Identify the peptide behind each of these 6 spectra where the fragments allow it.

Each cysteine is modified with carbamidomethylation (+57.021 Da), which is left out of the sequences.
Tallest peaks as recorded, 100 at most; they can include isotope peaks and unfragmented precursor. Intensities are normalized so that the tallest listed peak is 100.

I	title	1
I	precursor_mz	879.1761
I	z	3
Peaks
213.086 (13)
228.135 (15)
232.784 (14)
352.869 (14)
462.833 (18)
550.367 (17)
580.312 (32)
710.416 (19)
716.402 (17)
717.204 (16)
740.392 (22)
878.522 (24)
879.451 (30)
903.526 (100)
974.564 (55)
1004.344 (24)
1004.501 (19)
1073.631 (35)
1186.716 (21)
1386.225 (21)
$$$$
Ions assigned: 228.14 int NI; 580.31 b6-NH3; 710.42 b7; 903.53 y9; 974.56 y10; 1073.63 y11; 1186.72 y12
Possible identities:
#1 QIAGNIIPAIATTNAIVAGASSLISLR: 0.60

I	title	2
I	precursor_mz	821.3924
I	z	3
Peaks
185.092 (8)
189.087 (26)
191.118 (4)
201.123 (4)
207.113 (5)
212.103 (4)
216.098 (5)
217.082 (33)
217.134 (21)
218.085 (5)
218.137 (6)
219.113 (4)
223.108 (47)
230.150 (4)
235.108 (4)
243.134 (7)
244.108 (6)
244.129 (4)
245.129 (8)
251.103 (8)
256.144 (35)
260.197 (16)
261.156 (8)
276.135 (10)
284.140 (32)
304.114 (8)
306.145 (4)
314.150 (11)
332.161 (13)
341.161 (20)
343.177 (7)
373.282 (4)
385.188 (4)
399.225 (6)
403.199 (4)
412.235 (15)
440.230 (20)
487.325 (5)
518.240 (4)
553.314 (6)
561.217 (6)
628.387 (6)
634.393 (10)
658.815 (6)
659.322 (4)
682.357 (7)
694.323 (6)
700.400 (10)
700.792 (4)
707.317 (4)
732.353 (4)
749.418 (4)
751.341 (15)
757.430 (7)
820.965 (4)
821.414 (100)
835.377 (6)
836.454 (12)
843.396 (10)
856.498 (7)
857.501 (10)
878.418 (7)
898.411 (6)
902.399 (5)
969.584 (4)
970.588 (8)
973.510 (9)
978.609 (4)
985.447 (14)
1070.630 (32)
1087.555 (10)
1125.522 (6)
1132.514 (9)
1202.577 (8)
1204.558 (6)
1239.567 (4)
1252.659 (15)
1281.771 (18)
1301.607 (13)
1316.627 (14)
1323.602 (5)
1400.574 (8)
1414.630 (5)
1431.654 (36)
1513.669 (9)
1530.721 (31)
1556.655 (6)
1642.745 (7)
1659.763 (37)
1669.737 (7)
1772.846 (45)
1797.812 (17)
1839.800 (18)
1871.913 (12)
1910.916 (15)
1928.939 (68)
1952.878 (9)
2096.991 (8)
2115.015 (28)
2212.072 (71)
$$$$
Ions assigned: 223.11 a2; 243.13 int IE; 244.11 int WG; 251.10 b2; 256.14 int PW-CO; 260.20 y2; 284.14 int PW; 341.16 int PWG; 343.18 int WGV; 373.28 y3; 399.23 int GVIE; 440.23 int PWGV; 487.33 y4; 553.31 int PWGVI; 634.39 y5; 658.82 y11++; 659.32 y11++ M+1; 682.36 int PWGVIE; 749.42 y6; 836.45 y7; 878.42 y15-NH3++; 973.51 y8; 1087.56 y9; 1202.58 y10; 1316.63 y11; 1414.63 y12-NH3; 1431.65 y12; 1530.72 y13; 1642.75 y14-NH3; 1659.76 y14; 1772.85 y15; 1871.91 y16; 1910.92 y17-H2O; 1928.94 y17; 2096.99 y18-H2O; 2115.02 y18; 2212.07 y19
Possible identities:
#1 SYPWGVIEVDNDNHSDFNLLK: 0.99
Intensity explained: 51%; Bond coverage: 18 of 20; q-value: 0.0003; Source protein: Cell division control protein 3 (CDC3, P32457); Residues: 361-381

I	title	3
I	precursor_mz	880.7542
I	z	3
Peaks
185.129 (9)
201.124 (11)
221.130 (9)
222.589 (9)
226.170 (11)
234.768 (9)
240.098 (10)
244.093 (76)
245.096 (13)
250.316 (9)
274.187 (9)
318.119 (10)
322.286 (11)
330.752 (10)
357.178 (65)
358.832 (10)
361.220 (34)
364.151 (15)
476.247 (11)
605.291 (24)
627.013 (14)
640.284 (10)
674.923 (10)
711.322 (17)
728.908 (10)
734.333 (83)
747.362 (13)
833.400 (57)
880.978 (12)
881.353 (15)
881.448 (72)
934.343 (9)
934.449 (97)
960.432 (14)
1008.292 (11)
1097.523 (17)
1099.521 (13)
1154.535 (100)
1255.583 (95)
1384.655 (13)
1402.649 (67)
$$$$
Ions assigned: 201.12 int SL; 244.09 b2; 245.10 b2 M+1; 274.19 y2; 357.18 b3; 361.22 y3; 476.25 y4; 605.29 y5; 734.33 y6; 747.36 b6; 833.40 y7; 934.45 y8; 1097.52 y9; 1154.54 y10; 1255.58 y11; 1402.65 y12
Possible identities:
#1 DQLINYYQSLFTGYTVEEDSVR: 0.99
Intensity explained: 69%; Bond coverage: 14 of 21; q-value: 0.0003; Source protein: Nuclear cap-binding protein complex subunit 1 (STO1, P34160); Residues: 556-577

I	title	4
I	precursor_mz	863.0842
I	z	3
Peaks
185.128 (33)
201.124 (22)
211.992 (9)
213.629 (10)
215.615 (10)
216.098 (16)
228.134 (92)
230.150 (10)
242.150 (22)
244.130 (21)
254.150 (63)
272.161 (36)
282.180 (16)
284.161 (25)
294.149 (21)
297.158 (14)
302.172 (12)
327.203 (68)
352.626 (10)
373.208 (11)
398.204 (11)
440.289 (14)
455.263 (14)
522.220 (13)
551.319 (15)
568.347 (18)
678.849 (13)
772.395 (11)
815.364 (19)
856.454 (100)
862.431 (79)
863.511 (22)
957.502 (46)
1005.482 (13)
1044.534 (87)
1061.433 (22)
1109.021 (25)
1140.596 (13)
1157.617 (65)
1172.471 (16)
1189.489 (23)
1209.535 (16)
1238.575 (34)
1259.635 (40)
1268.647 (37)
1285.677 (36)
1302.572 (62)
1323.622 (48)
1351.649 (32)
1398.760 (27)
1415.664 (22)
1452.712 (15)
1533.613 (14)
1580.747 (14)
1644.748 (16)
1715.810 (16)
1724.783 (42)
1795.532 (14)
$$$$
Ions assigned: 185.13 b2; 228.13 int VGA; 230.15 y2-CH4SO; 244.13 int SVG; 254.15 b3-H2O; 272.16 b3; 294.15 y2; 522.22 y8-H2O++; 815.36 y6; 1061.43 y8; 1109.02 y20++; 1172.47 y9-NH3; 1189.49 y9; 1238.58 y10-CH4SO; 1268.65 b14-NH3; 1285.68 b14; 1302.57 y10; 1398.76 b15; 1415.66 y11; 1452.71 y12-CH4SO; 1644.75 y13; 1715.81 y14
Possible identities:
#1 AISVGANTSAAQTLLQMDYKDDM(ox)K: 0.90
Intensity explained: 40%; Bond coverage: 11 of 23; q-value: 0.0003; Source protein: Proteasome subunit alpha type-3 (PRE9, P23638); Residues: 162-185

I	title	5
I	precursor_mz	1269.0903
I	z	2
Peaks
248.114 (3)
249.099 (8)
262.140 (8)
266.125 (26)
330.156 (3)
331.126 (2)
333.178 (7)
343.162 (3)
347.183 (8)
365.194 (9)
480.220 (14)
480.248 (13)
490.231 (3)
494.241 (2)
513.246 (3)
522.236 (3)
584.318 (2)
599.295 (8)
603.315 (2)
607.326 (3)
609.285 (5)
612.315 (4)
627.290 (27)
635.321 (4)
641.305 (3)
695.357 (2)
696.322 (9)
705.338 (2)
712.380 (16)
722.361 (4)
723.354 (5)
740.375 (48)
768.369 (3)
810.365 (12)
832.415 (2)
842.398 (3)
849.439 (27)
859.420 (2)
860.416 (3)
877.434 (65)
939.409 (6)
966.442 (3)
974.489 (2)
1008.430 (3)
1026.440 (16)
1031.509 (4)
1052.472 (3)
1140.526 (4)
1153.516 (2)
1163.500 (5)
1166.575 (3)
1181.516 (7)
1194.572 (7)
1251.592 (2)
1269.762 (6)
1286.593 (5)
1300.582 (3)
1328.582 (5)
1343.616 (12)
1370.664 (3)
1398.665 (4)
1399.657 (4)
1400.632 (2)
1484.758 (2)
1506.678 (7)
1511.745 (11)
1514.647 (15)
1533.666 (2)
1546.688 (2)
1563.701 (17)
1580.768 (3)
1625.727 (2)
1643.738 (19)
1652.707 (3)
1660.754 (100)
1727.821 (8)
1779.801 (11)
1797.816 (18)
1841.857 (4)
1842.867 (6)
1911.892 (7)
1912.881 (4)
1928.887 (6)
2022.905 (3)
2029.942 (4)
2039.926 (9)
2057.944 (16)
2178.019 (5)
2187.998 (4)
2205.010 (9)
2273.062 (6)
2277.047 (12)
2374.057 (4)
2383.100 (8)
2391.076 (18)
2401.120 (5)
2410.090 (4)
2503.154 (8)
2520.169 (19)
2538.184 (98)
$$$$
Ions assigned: 248.11 b2-H2O; 249.10 b2-NH3; 262.14 y2; 266.13 b2; 331.13 int SEN; 333.18 y3; 343.16 int QVD; 347.18 b3-H2O; 365.19 b3; 480.22 b4; 480.25 y4; 490.23 int QVDF; 513.25 int DFIH; 522.24 int PGYGF; 599.30 a5; 609.29 y5; 627.29 b5; 635.32 int PGYGFL; 696.32 y6; 712.38 a6; 722.36 b6-H2O; 723.35 b6-NH3; 740.38 b6; 810.37 y7; 849.44 a7; 859.42 b7-H2O; 860.42 b7-NH3; 877.43 b7; 939.41 y8; 974.49 b8; 1008.43 y9-H2O; 1026.44 y9; 1031.51 b9; 1166.58 a10; 1194.57 b10; 1251.59 b11; 1286.59 y11; 1343.62 y12; 1370.66 a12; 1398.67 b12; 1399.66 b12 M+1; 1506.68 y13; 1511.75 b13; 1563.70 y14; 1580.77 b14-H2O; 1643.74 y15-NH3; 1660.75 y15; 1727.82 b15; 1779.80 y16-H2O; 1797.82 y16; 1841.86 b16; 1842.87 b16 M+1; 1928.89 b17; 2029.94 a18; 2039.93 b18-H2O; 2057.94 b18; 2188.00 b19-NH3; 2205.01 b19; 2374.06 b21-NH3; 2383.10 y21-NH3; 2391.08 b21
Possible identities:
#1 HQVDFIHPGYGFLSENSEFADK: 0.99
Intensity explained: 72%; Bond coverage: 20 of 21; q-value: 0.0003; Source protein: Pyruvate carboxylase 1 (PYC1, P11154); Residues: 93-114

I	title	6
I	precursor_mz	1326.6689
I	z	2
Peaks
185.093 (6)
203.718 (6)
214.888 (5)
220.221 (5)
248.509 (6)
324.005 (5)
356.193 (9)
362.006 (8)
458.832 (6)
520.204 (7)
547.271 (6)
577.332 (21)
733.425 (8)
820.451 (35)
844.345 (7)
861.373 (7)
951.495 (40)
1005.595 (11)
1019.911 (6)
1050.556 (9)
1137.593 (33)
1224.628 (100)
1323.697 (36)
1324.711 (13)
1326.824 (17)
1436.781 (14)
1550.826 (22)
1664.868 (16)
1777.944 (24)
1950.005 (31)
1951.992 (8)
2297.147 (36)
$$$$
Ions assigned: 185.09 int PS; 356.19 b3; 520.20 int PSYGD; 577.33 y5; 733.43 y7; 820.45 y8; 951.50 y9; 1050.56 y10; 1137.59 y11; 1224.63 y12; 1323.70 y13; 1324.71 y13 M+1; 1436.78 y14; 1550.83 y15; 1664.87 y16; 1777.94 y17; 1950.01 y19; 2297.15 y22
Possible identities:
#1 LNQPSYGDLNNLVSSVMSGVTTSLR: 0.99
Intensity explained: 82%; Bond coverage: 14 of 24; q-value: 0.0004; Source protein: Tubulin beta chain (TUB2, P02557); Residues: 217-241

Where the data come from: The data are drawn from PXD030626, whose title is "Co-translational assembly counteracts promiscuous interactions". The biological source of the sample is Saccharomyces cerevisiae. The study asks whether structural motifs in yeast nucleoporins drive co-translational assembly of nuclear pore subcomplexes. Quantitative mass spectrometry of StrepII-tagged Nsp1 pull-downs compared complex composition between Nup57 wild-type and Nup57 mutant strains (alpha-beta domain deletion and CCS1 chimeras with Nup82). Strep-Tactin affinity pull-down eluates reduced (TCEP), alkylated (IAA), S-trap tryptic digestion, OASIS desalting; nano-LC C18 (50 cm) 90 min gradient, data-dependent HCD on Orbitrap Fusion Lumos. The protein sample was treated with trypsin for digestion. Recorded on Orbitrap Fusion Lumos. Fragment m/z values are singly charged equivalents where a charge could be assigned, and as recorded otherwise.